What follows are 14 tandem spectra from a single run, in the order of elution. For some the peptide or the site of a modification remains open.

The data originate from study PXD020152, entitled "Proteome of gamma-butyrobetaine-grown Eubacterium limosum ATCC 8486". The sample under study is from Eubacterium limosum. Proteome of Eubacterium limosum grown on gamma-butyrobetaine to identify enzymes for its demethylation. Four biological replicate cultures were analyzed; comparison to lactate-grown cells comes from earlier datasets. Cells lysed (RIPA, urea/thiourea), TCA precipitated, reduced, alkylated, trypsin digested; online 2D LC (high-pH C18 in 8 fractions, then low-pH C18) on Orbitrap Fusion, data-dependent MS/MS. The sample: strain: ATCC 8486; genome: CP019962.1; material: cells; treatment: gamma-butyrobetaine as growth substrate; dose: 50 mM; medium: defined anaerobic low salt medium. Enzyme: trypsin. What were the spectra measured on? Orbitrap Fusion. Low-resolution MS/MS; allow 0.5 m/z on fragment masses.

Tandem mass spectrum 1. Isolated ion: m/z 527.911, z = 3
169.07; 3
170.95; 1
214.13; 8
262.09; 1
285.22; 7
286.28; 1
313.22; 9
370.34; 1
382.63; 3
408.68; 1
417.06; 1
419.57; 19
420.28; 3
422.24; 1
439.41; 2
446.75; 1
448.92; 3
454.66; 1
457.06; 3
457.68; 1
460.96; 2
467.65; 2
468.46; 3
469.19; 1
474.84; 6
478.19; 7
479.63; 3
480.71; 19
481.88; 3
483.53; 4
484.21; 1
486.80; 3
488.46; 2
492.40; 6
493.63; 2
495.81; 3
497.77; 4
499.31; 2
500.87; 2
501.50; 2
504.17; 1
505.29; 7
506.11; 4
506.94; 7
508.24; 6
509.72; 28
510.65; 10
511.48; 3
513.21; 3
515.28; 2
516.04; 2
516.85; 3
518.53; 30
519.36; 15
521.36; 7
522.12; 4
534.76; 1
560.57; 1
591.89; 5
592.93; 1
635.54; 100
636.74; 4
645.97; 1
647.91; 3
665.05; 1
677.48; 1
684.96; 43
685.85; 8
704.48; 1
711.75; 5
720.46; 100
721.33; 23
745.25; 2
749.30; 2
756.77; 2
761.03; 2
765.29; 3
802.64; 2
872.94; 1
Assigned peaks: 214.13 -> b3; 313.22 -> b4; 419.57 -> y6(2+); 480.71 -> y12(3+); 515.28 -> b6; 518.53 -> y4; 591.89 -> y9(2+); 635.54 -> y10(2+); 684.96 -> y11(2+); 720.46 -> y12(2+); 745.25 -> b8
Suggested sequence: AAAVSDDDYREVDR
How sure: 99%
Chemical formula: C64H100N20O27
Protein's organism: Eubacterium limosum
Order not shown by the fragments: Y9-R10, E11-R14

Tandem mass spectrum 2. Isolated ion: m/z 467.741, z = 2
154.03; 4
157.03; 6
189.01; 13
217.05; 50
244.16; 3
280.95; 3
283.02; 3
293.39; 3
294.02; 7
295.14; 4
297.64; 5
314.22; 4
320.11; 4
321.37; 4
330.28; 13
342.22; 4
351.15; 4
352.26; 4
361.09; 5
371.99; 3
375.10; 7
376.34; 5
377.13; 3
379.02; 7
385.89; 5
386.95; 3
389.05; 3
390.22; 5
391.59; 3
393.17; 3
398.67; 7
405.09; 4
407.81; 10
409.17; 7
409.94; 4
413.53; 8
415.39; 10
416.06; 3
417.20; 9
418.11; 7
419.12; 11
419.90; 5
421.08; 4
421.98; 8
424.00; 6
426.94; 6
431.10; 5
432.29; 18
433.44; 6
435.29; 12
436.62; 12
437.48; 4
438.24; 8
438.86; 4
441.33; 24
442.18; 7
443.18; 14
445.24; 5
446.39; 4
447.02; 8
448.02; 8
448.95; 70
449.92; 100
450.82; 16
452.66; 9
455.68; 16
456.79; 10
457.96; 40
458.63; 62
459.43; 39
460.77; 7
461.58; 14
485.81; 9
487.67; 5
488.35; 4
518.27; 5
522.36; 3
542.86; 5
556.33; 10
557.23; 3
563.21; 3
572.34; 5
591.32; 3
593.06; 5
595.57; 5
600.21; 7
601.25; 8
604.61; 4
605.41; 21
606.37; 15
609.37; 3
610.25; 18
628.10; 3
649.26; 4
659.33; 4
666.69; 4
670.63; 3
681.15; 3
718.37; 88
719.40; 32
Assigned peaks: 189.01 -> a2; 217.05 -> b2; 330.28 -> b3; 417.20 -> b4; 458.63 -> prec-18(2+); 605.41 -> y5; 659.33 -> b6; 718.37 -> y6; 719.40 -> y6 M+1
Suggested sequence: SELSELEK
How sure: 95%
Chemical formula: C39H67N9O17
Order not shown by the fragments: S1-E2, E5-L6, E7-K8

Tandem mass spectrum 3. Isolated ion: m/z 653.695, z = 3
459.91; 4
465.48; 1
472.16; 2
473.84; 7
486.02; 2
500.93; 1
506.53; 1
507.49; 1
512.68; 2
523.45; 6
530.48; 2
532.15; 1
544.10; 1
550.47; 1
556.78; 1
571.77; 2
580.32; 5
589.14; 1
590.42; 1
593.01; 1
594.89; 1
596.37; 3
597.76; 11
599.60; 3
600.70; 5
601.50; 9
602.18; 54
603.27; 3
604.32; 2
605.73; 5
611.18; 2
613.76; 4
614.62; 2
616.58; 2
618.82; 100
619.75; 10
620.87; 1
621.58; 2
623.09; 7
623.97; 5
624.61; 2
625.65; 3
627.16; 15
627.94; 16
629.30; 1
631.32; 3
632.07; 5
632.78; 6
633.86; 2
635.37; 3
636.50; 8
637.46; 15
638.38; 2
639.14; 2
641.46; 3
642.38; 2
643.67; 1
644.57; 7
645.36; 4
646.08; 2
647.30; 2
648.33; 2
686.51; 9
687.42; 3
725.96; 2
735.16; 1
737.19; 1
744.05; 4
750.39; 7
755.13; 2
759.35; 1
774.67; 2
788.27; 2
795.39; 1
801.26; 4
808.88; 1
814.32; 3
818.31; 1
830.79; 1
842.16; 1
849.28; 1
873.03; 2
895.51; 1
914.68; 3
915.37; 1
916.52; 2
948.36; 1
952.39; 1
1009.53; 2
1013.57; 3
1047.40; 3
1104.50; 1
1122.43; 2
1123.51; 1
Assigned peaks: none made
Suggested sequence: no confident match

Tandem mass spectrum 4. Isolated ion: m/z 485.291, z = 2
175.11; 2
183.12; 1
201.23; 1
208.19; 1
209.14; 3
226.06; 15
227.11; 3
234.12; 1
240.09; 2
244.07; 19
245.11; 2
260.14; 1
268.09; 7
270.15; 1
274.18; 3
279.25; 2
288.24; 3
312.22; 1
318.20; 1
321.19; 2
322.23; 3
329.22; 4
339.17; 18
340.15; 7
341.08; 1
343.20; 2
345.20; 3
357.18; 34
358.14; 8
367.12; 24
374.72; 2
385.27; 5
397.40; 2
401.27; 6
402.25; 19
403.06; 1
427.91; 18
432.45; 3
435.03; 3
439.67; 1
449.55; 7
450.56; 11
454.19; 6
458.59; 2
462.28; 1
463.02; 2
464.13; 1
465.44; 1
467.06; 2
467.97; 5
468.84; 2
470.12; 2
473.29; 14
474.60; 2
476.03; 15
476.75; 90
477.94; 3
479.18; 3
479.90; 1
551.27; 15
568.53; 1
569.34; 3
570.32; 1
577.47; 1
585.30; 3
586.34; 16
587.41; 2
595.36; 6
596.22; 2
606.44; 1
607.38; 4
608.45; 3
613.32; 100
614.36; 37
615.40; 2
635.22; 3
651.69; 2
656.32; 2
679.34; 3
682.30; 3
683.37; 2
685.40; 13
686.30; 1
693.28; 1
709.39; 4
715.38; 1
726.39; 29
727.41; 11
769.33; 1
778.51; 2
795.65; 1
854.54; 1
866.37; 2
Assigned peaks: 226.06 -> b2-18; 244.07 -> b2; 288.24 -> y2; 329.22 -> a3; 339.17 -> b3-18; 357.18 -> b3; 358.14 -> b3 M+1; 401.27 -> y3; 427.91 -> y7(2+); 454.19 -> b4; 476.03 -> prec-18(2+); 551.27 -> b5-18; 569.34 -> b5; 570.32 -> b5 M+1; 595.36 -> y5-18; 613.32 -> y5; 614.36 -> y5 M+1; 682.30 -> b6; 709.39 -> y6-17; 726.39 -> y6; 727.41 -> y6 M+1
Suggested sequence: DKIPDIIR
How sure: 99%
Chemical formula: C43H76N12O13
Order not shown by the fragments: I7-R8

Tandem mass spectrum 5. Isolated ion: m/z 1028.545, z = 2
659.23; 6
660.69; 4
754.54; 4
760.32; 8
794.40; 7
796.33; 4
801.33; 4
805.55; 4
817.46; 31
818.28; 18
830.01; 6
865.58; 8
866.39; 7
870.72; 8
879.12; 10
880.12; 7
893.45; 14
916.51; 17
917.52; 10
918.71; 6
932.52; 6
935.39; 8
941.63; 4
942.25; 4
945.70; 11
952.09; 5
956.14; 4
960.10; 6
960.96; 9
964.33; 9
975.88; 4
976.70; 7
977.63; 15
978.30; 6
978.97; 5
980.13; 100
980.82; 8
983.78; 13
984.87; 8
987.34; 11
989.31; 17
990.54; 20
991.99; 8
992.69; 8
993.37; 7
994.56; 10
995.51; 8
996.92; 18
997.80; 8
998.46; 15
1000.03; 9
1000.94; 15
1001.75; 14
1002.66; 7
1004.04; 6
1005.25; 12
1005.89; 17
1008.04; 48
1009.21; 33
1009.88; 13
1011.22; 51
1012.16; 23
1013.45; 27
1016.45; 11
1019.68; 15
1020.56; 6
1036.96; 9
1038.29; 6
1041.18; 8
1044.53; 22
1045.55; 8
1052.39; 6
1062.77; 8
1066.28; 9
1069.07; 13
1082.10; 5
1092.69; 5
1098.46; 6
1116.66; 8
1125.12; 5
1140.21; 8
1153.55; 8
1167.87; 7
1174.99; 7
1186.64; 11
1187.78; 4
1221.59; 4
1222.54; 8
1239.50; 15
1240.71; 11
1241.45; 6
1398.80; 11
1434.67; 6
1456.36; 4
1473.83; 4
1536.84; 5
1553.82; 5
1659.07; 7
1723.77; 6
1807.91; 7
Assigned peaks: 659.23 -> y7; 760.32 -> y8; 817.46 -> y9; 818.28 -> y9 M+1; 879.12 -> y21(2+); 916.51 -> y10; 917.52 -> y10 M+1; 987.34 -> y11; 994.56 -> b12-18; 1019.68 -> prec-18(2+); 1044.53 -> y12; 1045.55 -> y12 M+1; 1052.39 -> b13-17; 1098.46 -> y13-17; 1186.64 -> y14; 1187.78 -> y14 M+1; 1221.59 -> b15-18; 1222.54 -> b15-17; 1239.50 -> b15; 1536.84 -> b19-17; 1553.82 -> b19; 1723.77 -> b21; 1807.91 -> b22-17
Suggested sequence: TVVVGGAGDNAAGAVGTGVVATGR
How sure: 99%
Chemical formula: C85H146N28O31
Order not shown by the fragments: T1-V3, V4-N10, G18-V19, V20-A21, T22-R24

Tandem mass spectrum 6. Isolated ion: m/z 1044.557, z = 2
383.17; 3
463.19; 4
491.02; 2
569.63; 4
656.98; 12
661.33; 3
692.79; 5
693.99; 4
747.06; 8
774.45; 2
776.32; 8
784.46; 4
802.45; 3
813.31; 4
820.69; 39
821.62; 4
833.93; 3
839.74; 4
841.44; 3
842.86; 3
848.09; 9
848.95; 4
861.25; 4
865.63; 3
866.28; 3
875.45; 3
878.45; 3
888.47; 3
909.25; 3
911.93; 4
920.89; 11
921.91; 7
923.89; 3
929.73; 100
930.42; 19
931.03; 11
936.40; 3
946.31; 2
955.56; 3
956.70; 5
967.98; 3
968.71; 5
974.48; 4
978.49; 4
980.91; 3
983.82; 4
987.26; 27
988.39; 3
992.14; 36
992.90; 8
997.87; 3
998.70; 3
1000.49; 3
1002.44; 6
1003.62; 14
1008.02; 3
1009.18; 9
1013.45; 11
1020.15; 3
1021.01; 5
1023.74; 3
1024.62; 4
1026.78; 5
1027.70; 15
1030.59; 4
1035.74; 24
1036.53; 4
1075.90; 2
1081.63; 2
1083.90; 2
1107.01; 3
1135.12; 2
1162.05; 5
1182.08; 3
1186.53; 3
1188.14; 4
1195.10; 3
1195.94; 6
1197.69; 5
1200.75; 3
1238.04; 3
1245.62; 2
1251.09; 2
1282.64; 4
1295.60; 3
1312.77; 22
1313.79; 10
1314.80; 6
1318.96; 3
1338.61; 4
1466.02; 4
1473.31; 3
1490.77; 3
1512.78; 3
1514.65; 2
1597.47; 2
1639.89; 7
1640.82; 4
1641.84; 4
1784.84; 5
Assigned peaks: 656.98 -> y12(2+); 661.33 -> b6; 776.32 -> b7; 784.46 -> y8-18; 802.45 -> y8; 848.09 -> y16(2+) or b15-18(2+); 929.73 -> y17(2+); 987.26 -> y18(2+); 1035.74 -> prec-18(2+); 1312.77 -> y12; 1313.79 -> y12 M+1; 1512.78 -> b13
Suggested sequence: DDYPIGDKRPELIISATGK
How sure: 99%
Chemical formula: C92H150N24O31
Protein's organism: Eubacterium limosum
Order not shown by the fragments: Y3-G6, K8-E11, I14-K19

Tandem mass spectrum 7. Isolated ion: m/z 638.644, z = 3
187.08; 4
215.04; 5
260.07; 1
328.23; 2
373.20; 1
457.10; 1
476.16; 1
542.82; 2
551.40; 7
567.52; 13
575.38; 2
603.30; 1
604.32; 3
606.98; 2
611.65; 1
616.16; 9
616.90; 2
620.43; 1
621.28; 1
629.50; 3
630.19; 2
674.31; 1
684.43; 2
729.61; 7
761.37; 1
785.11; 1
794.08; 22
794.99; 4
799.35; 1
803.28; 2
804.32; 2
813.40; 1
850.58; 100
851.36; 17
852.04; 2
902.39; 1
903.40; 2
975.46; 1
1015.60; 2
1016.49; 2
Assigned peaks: 187.08 -> a2; 215.04 -> b2; 551.40 -> y9(2+); 567.52 -> y14(3+); 606.98 -> y10-18(2+); 616.16 -> y10(2+); 616.90 -> b11-18(2+); 729.61 -> y12(2+); 794.08 -> y13(2+); 850.58 -> y14(2+)
Suggested sequence: DVIENIEPKDPDWESK
How sure: 90%
Chemical formula: C84H128N20O31
Protein's organism: Eubacterium limosum
Order not shown by the fragments: D1-V2, N5-I6, P8-K16

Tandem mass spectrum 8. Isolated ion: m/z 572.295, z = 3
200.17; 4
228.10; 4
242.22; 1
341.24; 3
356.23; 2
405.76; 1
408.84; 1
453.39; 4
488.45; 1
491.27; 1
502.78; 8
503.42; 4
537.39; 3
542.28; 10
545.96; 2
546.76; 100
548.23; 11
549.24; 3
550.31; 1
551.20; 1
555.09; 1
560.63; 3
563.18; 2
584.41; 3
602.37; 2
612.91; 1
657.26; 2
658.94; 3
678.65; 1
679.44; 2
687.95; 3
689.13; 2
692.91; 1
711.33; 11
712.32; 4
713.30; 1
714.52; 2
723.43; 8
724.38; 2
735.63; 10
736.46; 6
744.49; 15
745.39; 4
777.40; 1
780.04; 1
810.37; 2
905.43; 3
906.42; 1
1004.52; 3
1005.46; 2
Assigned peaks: 200.17 -> a2; 228.10 -> b2; 341.24 -> b3; 356.23 -> y6(2+); 453.39 -> b9(2+); 502.78 -> b10(2+); 548.23 -> y5; 549.24 -> y5 M+1; 584.41 -> b11(2+); 687.95 -> y13(2+); 711.33 -> y6; 712.32 -> y6 M+1; 735.63 -> y14-18(2+); 744.49 -> y14(2+); 810.37 -> y7; 905.43 -> b9; 906.42 -> b9 M+1; 1004.52 -> b10; 1005.46 -> b10 M+1
Suggested sequence: NIIFSSTAAVYGNTEK
How sure: 90%
Chemical formula: C76H119N19O26
Protein's organism: Eubacterium limosum
Order not shown by the fragments: N1-I2, F4-A9, G12-K16

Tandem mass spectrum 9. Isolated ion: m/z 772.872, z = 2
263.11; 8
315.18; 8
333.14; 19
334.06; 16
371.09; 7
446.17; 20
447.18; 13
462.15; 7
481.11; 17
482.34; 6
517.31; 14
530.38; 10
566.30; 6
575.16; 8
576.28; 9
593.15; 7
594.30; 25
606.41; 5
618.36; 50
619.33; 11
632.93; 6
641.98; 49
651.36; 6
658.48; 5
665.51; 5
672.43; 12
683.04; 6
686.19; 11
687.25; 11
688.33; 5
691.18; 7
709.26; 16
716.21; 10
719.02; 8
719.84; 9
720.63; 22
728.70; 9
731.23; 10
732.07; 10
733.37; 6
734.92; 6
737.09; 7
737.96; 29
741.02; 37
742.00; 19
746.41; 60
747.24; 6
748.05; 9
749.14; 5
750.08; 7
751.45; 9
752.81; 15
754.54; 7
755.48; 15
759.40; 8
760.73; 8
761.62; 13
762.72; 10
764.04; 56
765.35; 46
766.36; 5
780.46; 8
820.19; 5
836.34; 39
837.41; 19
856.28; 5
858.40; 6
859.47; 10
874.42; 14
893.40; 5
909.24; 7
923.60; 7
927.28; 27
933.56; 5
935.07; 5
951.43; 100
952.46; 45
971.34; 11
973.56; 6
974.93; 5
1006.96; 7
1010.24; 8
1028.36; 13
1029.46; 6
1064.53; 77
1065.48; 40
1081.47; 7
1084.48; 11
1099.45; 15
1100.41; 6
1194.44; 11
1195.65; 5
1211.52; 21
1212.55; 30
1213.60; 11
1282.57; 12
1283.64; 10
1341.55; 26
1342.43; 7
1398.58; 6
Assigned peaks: 263.11 -> b2; 315.18 -> y3-18; 333.14 -> y3; 334.06 -> b3; 446.17 -> y4; 481.11 -> b4; 517.31 -> y5; 566.30 -> a5; 576.28 -> b5-18; 594.30 -> b5; 606.41 -> y11(2+); 618.36 -> y6; 619.33 -> y6 M+1; 641.98 -> y12(2+); 691.18 -> b6-18; 709.26 -> b6; 764.04 -> prec-18(2+); 765.35 -> y7; 766.36 -> y7 M+1; 836.34 -> y8; 837.41 -> y8 M+1; 909.24 -> b8-18; 927.28 -> b8; 933.56 -> y9-18; 951.43 -> y9; 952.46 -> y9 M+1; 1028.36 -> b9; 1029.46 -> b9 M+1; 1064.53 -> y10; 1065.48 -> y10 M+1; 1081.47 -> b10-18; 1099.45 -> b10; 1100.41 -> b10 M+1; 1194.44 -> b11-18 or y11-17; 1211.52 -> y11; 1212.55 -> b11; 1213.60 -> b11 M+1; 1282.57 -> y12; 1283.64 -> y12 M+1; 1341.55 -> b12; 1342.43 -> b12 M+1; 1398.58 -> b13
Suggested sequence: FDAM[+15.9949]LDAFTALEGK
How sure: 99%
Chemical formula: C69H105N15O23S
Protein's organism: Eubacterium limosum
Order not shown by the fragments: F1-D2

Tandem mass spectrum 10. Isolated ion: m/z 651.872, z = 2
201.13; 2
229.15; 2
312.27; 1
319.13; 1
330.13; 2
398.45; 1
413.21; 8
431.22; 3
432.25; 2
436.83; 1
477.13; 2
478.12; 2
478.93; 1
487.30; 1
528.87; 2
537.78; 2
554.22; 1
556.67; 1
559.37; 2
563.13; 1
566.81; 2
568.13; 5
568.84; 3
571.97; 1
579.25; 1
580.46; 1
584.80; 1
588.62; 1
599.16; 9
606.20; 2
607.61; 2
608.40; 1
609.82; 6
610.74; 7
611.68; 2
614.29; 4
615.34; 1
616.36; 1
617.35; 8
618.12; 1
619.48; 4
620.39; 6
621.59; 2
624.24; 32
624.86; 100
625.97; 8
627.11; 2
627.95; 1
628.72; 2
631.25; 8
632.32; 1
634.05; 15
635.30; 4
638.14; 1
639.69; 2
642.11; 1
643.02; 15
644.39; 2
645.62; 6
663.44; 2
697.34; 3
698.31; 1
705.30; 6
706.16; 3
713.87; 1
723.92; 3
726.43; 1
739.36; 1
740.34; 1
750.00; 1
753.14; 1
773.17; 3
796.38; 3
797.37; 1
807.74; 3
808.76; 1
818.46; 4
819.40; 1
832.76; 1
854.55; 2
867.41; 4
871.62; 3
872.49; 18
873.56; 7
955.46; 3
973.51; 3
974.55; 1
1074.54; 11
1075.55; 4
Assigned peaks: 229.15 -> b2; 413.21 -> b4-18; 431.22 -> b4; 537.78 -> y10(2+); 599.16 -> a6; 643.02 -> prec-18(2+); 854.55 -> y8-18; 872.49 -> y8; 873.56 -> y8 M+1; 955.46 -> y9-18; 973.51 -> y9; 974.55 -> y9 M+1; 1074.54 -> y10; 1075.55 -> y10 M+1
Suggested sequence: DITTPVLMLTAK
How sure: 99%
Chemical formula: C58H103N13O18S
Protein's organism: Eubacterium limosum
Order not shown by the fragments: D1-I2, P5-K12

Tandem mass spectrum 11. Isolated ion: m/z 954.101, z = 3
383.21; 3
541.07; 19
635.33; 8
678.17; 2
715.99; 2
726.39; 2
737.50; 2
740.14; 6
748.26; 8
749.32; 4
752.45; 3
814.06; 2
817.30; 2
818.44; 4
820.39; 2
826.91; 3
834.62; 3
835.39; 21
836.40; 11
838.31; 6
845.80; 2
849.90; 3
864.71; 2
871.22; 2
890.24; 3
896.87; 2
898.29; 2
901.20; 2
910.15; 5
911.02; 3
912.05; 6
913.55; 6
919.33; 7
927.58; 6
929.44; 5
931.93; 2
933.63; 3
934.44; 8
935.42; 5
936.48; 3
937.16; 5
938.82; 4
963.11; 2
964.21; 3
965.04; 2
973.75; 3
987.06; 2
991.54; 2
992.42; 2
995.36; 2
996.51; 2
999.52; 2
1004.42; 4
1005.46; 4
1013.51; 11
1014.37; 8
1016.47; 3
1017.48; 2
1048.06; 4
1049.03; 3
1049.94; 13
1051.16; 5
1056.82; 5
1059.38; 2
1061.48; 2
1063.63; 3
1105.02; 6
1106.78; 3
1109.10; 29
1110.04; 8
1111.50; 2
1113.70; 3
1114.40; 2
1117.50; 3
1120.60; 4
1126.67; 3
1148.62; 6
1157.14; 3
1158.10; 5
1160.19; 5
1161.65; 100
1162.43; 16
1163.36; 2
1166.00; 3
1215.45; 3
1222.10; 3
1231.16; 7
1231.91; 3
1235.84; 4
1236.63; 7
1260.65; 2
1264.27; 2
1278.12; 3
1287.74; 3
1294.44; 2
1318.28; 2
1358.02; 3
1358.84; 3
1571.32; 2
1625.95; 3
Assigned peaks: 383.21 -> b4-18; 635.33 -> y5; 748.26 -> y6; 835.39 -> y7; 836.40 -> y7 M+1; 934.44 -> y8 or b9; 1005.46 -> y9; 1013.51 -> b19(2+); 1049.94 -> y19(2+); 1120.60 -> y10; 1157.14 -> y21(2+); 1161.65 -> b22-18(2+)
Suggested sequence: GETIFTIDGDDAKDFDDAVSLNMNEK
How sure: 99%
Chemical formula: C121H186N30O48S
Protein's organism: Eubacterium limosum
Order not shown by the fragments: G1-F5, T6-I7, D8-D16, A18-V19, N22-K26

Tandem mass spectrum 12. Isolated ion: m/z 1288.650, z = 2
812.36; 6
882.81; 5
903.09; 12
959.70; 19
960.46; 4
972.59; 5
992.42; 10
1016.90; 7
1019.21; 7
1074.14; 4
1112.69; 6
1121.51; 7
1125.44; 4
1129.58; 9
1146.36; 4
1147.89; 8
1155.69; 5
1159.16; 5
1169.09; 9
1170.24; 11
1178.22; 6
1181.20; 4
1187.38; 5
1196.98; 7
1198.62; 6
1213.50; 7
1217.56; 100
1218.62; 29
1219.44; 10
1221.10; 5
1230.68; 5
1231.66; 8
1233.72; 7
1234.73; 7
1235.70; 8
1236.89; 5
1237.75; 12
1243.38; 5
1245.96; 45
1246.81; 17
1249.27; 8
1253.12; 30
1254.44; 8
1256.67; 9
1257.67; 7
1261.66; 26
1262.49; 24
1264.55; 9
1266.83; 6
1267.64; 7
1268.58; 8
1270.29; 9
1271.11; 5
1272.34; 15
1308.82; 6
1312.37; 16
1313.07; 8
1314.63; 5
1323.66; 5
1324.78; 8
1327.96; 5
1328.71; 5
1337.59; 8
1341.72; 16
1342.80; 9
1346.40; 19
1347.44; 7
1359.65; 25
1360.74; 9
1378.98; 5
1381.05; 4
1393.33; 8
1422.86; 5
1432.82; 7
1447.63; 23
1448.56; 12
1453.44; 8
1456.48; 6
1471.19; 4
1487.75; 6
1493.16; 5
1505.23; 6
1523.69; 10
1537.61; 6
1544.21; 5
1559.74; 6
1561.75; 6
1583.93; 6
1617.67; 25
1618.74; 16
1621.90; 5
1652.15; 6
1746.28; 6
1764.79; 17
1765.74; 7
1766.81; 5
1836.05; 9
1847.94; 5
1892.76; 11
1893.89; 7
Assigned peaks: 812.36 -> b9; 992.42 -> y10; 1129.58 -> b12; 1217.56 -> y13; 1218.62 -> y13 M+1; 1230.68 -> b13; 1341.72 -> b14-18; 1342.80 -> b14-18 M+1; 1359.65 -> b14; 1360.74 -> b14 M+1; 1447.63 -> y15; 1448.56 -> y15 M+1; 1617.67 -> y17; 1618.74 -> y17 M+1; 1764.79 -> y18; 1765.74 -> y18 M+1; 1892.76 -> y20; 1893.89 -> y20 M+1
Suggested sequence: LASGELLGAFGLTEPGAGTDASGQQTK
How sure: 90%
Chemical formula: C110H178N30O41
Protein's organism: Eubacterium limosum
Order not shown by the fragments: L1-L7, G8-A9, G11-L12, P15-A17, G18-K27

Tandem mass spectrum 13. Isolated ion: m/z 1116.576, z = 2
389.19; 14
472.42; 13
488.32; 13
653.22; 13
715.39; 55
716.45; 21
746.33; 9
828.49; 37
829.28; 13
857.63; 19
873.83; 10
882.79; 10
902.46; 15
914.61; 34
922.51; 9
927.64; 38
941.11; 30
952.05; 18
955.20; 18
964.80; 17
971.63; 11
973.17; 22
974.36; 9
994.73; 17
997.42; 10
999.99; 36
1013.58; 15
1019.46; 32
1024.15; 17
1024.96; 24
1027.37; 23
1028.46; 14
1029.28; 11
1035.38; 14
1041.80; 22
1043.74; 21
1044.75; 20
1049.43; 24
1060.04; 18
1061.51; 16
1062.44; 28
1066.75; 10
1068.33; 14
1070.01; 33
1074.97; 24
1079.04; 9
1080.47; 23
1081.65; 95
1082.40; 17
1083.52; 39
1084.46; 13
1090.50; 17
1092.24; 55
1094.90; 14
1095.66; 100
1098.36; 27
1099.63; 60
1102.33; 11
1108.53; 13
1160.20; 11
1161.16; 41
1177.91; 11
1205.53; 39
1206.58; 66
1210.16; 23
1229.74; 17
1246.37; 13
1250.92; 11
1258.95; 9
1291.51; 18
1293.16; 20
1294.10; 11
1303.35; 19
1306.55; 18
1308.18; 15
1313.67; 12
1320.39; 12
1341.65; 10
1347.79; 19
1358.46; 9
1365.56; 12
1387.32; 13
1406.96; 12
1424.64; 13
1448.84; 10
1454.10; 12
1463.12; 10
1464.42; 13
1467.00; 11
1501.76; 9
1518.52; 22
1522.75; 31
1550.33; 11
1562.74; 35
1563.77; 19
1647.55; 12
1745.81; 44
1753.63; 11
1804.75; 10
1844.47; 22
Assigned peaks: 389.19 -> y3; 488.32 -> y4; 653.22 -> b7-17; 715.39 -> y6; 716.45 -> y6 M+1; 828.49 -> y7; 914.61 -> b9; 927.64 -> y8; 1024.15 -> y18(2+); 1027.37 -> b10; 1028.46 -> b10 M+1; 1090.50 -> y9; 1205.53 -> y10; 1562.74 -> y13; 1563.77 -> y13 M+1; 1804.75 -> y16
Suggested sequence: NAIENGADEIDYVINIVELK
How sure: 90%
Chemical formula: C98H158N24O35
Order not shown by the fragments: N1-A2, I3-E4, N5-A7, D8-E9, N15-I16, E18-K20

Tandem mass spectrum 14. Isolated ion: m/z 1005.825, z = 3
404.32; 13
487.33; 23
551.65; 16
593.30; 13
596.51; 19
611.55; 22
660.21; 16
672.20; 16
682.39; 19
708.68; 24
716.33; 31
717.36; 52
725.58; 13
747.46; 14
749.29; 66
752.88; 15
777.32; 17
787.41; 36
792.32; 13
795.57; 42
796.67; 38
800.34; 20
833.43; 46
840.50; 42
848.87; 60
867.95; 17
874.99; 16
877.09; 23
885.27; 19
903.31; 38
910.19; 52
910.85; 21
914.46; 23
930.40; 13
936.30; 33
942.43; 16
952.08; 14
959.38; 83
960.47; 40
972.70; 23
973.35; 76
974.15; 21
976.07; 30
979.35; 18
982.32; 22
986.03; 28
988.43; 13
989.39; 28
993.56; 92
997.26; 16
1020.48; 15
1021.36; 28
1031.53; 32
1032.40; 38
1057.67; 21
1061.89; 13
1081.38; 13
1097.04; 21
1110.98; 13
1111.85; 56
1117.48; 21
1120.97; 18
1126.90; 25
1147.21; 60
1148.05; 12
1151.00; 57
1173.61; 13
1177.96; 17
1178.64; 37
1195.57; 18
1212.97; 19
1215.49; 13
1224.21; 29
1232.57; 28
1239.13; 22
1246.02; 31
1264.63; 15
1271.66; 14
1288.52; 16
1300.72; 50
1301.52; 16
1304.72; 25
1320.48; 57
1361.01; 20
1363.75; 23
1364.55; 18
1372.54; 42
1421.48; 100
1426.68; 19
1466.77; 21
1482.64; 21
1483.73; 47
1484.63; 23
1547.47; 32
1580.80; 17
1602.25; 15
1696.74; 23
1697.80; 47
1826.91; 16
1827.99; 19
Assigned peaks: 487.33 -> y4; 593.30 -> b6-18; 716.33 -> y6; 787.41 -> y7; 792.32 -> b15(2+); 795.57 -> b8; 848.87 -> b16(2+); 942.43 -> y9-17; 959.38 -> y9; 960.47 -> y9 M+1; 993.56 -> b19(2+); 1057.67 -> b21(2+); 1110.98 -> y21(2+); 1117.48 -> y11; 1151.00 -> b23(2+); 1215.49 -> y12-17; 1232.57 -> y12; 1300.72 -> b26(2+); 1372.54 -> y26(2+); 1421.48 -> b28(2+); 1482.64 -> b14; 1696.74 -> b16
Suggested sequence: SALPELLADAEQLMTLSDSAGDADNAQLR
How sure: 90%
Chemical formula: C125H207N35O49S
Protein's organism: Eubacterium limosum
Order not shown by the fragments: S1-L3, P4-A8, D9-M14, D24-N25, Q27-L28